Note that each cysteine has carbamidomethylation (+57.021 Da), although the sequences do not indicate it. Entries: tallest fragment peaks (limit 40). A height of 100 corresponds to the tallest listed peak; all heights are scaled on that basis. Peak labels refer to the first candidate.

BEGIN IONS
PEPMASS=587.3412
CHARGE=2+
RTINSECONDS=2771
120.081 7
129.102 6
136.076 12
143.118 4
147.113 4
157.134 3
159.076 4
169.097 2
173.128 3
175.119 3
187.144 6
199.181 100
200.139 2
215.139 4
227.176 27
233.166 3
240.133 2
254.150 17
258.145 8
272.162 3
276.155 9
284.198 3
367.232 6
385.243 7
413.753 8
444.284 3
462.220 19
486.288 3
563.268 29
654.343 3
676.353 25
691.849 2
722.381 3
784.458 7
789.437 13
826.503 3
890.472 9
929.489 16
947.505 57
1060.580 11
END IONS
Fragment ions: 129.102 (y1-H2O), 147.113 (y1), 159.076 (internal-GT), 187.144 (internal-TL-CO), 199.181 (a2), 215.139 (internal-TL), 227.176 (b2), 254.150 (internal-LGT-H2O), 258.145 (y2-H2O), 272.162 (internal-LGT), 276.155 (y2), 284.198 (b3), 367.232 (b4-H2O), 385.243 (b4), 462.220 (y4), 563.268 (y5), 676.353 (y6), 789.437 (y7), 929.489 (y9-H2O), 947.505 (y9), 1060.580 (y10)
Proposed peptides:
- LLGTLLTGEEK [99%]
PTMs: none
Molecular formula: C52H92N12O18
Theoretical neutral mass: 1172.6653 Da
Intensity explained: 82%
Bond coverage: 9 of 10
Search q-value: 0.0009
Cleavage: one end was not made by the enzyme

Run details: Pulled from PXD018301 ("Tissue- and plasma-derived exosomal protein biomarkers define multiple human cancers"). The study's record names Homo sapiens and Mus musculus. The sample: strain: AsPC-1 (pancreatic cancer cell line); material: exosomes from cell culture supernatant; extract: sequential ultracentrifugation, tryptic digest. Digestion protease: trypsin. Fragmentation was carried out by HCD.